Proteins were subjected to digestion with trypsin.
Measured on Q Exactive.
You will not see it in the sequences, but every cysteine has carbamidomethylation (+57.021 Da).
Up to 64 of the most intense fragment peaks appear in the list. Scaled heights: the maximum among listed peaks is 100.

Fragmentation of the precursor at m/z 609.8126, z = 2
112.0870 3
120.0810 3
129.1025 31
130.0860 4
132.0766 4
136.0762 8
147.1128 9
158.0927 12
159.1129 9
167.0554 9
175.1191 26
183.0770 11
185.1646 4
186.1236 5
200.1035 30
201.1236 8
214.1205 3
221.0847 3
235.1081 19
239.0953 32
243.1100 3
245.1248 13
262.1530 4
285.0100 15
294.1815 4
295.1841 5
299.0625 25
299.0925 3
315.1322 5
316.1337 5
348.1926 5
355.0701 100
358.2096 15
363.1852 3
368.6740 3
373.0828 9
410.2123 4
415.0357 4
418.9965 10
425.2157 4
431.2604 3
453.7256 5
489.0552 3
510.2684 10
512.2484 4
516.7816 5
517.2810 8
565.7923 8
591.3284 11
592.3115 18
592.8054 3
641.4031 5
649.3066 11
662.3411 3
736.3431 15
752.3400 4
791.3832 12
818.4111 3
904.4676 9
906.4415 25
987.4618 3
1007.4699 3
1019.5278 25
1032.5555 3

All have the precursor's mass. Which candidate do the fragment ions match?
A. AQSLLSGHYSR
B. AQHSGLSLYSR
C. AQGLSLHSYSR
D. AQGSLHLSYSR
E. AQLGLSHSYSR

E.

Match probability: 99%
Peaks accounted for:
b2 200.1035
y1 175.1191
y9 1019.5278
y8 906.4415
y6 736.3431
y2-NH3 245.1248
y1-NH3 158.0927
b2-NH3 183.0770
y5 649.3066
y9^2 510.2684
imm(Y) 136.0762
y8^2 453.7256
y4 512.2484
y3 425.2157
y2 262.1530
imm(R-NH3) 112.0870
y6^2 368.6740